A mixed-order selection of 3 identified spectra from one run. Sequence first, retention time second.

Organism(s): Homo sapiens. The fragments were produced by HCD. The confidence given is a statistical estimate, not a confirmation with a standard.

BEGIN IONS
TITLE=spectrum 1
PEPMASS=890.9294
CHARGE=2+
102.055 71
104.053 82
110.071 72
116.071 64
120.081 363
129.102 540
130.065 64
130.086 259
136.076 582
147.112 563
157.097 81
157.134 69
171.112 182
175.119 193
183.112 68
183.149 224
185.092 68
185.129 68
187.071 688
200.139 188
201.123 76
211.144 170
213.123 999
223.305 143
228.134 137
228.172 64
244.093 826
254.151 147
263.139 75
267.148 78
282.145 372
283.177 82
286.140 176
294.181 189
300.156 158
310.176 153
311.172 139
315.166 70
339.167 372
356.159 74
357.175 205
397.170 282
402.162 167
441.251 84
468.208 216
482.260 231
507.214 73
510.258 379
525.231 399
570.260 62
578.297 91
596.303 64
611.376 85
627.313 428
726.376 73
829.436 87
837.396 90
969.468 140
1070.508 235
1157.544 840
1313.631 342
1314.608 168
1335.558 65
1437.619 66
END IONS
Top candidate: (-17.03)-QGLGEGVSTDQVGEFFK (90%)
Annotated peaks: 102.055 is immonium E, 120.081 is immonium F, 129.102 is y1-H2O, 130.086 is y1-NH3, 147.112 is y1, 228.134 is int. GLG, 244.093 is int. GEG, 254.151 is a3, 282.145 is b3, 286.140 is int. EGV, 294.181 is y2, 300.156 is int. LGE, 311.172 is a4, 339.167 is b4, 357.175 is int. GLGE, 441.251 is y3, 468.208 is b5, 507.214 is b6-H2O, 525.231 is b6, 627.313 is y5, 726.376 is y6, 969.468 is y8, 1070.508 is y9, 1157.544 is y10, 1313.631 is y12
tR = 82.1 min

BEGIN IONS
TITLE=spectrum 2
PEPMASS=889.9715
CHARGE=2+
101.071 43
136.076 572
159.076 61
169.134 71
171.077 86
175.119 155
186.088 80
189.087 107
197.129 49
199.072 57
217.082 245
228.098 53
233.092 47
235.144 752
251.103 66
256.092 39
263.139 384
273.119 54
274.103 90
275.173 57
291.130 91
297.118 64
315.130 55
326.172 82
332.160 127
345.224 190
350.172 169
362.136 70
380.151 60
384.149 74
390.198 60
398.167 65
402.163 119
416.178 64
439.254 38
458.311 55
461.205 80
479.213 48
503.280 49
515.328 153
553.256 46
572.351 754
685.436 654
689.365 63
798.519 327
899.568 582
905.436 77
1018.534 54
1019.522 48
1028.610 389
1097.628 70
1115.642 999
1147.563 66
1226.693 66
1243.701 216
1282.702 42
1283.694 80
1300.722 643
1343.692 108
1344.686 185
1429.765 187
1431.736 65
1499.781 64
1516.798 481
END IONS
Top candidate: VYSEGQSETILGGLGLR (99%)
Annotated peaks: 101.071 is immonium Q, 136.076 is immonium Y, 175.119 is y1, 186.088 is int. GQ, 189.087 is int. SE-CO, 199.072 is int. SE-H2O, 217.082 is int. SE, 233.092 is int. YS-H2O, 235.144 is a2, 251.103 is int. YS, 256.092 is int. SEG-H2O, 263.139 is b2, 273.119 is int. GQS, 274.103 is int. SEG, 297.118 is int. EGQ-H2O, 315.130 is int. EGQ, 332.160 is b3-H2O, 345.224 is y3, 350.172 is b3, 402.163 is int. SEGQ, 458.311 is y4, 461.205 is b4-H2O, 479.213 is b4, 515.328 is y5, 572.351 is y6, 685.436 is y7, 798.519 is y8, 899.568 is y9, 1028.610 is y10, 1097.628 is y11-H2O, 1115.642 is y11, 1243.701 is y12, 1282.702 is y13-H2O, 1283.694 is y13-NH3, 1300.722 is y13, 1429.765 is y14, 1499.781 is y15-NH3, 1516.798 is y15
tR = 75.3 min

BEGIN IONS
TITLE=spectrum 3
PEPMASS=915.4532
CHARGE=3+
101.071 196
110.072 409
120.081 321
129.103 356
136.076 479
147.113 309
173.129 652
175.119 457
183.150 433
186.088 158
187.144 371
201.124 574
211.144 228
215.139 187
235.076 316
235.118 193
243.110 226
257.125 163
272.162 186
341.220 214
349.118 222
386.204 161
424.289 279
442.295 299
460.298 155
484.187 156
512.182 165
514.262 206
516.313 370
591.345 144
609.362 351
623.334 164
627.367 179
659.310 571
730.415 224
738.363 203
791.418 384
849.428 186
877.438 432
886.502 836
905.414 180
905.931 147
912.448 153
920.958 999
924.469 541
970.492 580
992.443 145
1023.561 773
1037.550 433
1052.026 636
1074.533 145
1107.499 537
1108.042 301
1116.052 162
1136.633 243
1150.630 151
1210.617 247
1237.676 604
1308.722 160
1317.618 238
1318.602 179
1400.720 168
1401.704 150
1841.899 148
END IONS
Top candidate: SLANQQYVSGDGSEATLHGVVDELVR (99%)
Annotated peaks: 101.071 is immonium Q, 110.072 is immonium H, 136.076 is immonium Y, 173.129 is a2, 175.119 is y1, 186.088 is int. AN, 187.144 is int. TL-CO, 201.124 is b2, 215.139 is int. TL, 243.110 is int. NQ, 257.125 is int. QQ, 272.162 is b3, 386.204 is b4, 514.262 is b5, 516.313 is y4, 730.415 is y6, 791.418 is y15 2+, 877.438 is y17 2+, 886.502 is y8, 912.448 is y18-NH3 2+, 920.958 is y18 2+, 970.492 is y19 2+, 1023.561 is y9, 1052.026 is y20 2+, 1116.052 is y21 2+, 1136.633 is y10, 1308.722 is y12
tR = 77.9 min